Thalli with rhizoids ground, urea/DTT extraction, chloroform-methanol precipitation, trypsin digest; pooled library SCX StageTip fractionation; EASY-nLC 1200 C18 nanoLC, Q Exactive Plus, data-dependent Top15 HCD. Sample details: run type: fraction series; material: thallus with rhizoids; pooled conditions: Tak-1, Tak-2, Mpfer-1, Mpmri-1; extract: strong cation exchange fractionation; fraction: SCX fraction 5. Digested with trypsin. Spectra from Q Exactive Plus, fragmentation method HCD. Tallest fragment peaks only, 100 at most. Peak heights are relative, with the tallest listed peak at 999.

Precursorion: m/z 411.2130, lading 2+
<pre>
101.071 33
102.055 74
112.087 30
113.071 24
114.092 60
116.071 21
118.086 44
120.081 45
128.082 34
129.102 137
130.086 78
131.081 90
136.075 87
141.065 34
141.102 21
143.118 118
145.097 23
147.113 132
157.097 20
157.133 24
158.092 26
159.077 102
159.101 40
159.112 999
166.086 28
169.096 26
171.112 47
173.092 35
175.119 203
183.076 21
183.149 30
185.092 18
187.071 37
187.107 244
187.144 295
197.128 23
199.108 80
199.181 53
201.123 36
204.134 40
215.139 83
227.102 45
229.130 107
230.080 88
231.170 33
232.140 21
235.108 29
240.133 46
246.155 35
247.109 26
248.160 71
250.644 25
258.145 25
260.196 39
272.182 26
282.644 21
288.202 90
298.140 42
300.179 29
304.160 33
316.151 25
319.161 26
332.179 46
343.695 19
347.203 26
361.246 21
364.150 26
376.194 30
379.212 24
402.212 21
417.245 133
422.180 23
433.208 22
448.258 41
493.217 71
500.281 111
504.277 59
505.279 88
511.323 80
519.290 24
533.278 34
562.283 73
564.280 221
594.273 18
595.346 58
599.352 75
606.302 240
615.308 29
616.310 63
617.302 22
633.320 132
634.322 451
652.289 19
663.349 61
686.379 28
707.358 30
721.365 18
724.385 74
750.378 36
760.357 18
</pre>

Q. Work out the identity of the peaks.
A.
m/z 564.280: y4
m/z 175.119: y1
m/z 417.245: y3
m/z 500.281: y4-CH4SO
m/z 159.077: b2
m/z 131.081: a2
m/z 599.352: y5-CH4SO
m/z 102.055: imm E
m/z 663.349: y5
m/z 332.179: y5++
m/z 240.133: b3-H2O
m/z 750.378: y6
m/z 141.065: b2-H2O
m/z 304.160: y2
m/z 112.087: imm R-NH3
m/z 300.179: y5-CH4SO++
m/z 686.379: y6-CH4SO
m/z 158.092: y1-NH3
m/z 250.644: y4-CH4SO++
m/z 258.145: b3
m/z 379.212: precursor-CH4SO++
m/z 282.644: y4++

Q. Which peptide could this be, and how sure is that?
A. ASVM(+15.99)LER
Estimated confidence: confident
Other possibilities: none

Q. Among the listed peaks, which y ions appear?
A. y1, y2, y3, y4, y5 and y6.

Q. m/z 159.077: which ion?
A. The signal at m/z 159.077 is annotated b2: the first 2 residues (AS), charge 1+.

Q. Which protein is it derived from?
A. Eukaryotic translation initiation factor 5B (AXG93_4242s1090, A0A176VVP8), residues 1335 to 1341 (shared; other genes: 1).

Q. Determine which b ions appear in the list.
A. b2 and b3.